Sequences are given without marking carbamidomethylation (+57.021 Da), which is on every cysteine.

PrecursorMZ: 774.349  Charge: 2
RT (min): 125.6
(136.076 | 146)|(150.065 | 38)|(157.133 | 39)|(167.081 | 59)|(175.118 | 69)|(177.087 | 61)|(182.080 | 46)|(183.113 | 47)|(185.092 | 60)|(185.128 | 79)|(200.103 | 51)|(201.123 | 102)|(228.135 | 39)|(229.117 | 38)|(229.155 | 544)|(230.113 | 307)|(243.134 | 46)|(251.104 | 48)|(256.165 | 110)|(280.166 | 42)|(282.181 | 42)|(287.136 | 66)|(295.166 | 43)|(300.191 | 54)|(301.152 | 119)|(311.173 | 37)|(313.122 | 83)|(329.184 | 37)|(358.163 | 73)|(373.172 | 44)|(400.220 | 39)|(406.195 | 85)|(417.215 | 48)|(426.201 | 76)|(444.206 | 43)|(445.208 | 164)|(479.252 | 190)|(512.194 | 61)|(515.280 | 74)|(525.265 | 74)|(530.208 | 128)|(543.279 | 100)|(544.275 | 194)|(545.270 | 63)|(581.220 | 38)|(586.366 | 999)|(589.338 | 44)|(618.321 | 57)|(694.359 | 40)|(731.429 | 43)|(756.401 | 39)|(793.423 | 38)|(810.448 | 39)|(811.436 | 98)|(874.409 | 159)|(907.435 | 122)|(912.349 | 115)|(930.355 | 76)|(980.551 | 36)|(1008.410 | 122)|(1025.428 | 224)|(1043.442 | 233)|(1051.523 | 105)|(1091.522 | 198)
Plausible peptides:
  YSNSEFDSLVTQAS [highly likely]
PTMs: none
Elemental formula: C66H98N16O27
Matched intensity: 16%
Backbone bonds with an ion: 6 of 13
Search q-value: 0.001
Peptide ends: one end was not made by the enzyme
Peak identities:
  136.076 immonium Y
  177.087 y2
  251.104 b2
  287.136 y3-H2O
  406.195 y4
  581.220 b5
  912.349 b8-H2O
  930.355 b8
  1025.428 b9-H2O
  1043.442 b9

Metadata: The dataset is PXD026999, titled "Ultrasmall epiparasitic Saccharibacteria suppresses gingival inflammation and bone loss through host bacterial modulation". The sample material stems from Schaalia odontolytica. The study asks how association with the ultrasmall epibiont Saccharibacteria (TM7) changes its host bacterium Schaalia odontolytica XH001 and its ability to induce periodontal inflammation. Cell wall proteomes of XH001 cultures with and without the TM7 epibiont (5 biological replicates each) were compared by nanoLC-MS/MS. Cells grown 24 h in BHI; SDS boiling, freeze-thaw and washes to purify cell walls; mutanolysin release of cell wall proteins; FASP trypsin digestion; C18 cleanup; nanoLC-MS/MS on Orbitrap Fusion. Sample conditions: material: cell wall; medium: brain heart infusion (BHI) broth; time: 24 h growth; extract: mutanolysin-released cell wall proteins. Protease used: trypsin. The peptides were measured on Orbitrap Fusion.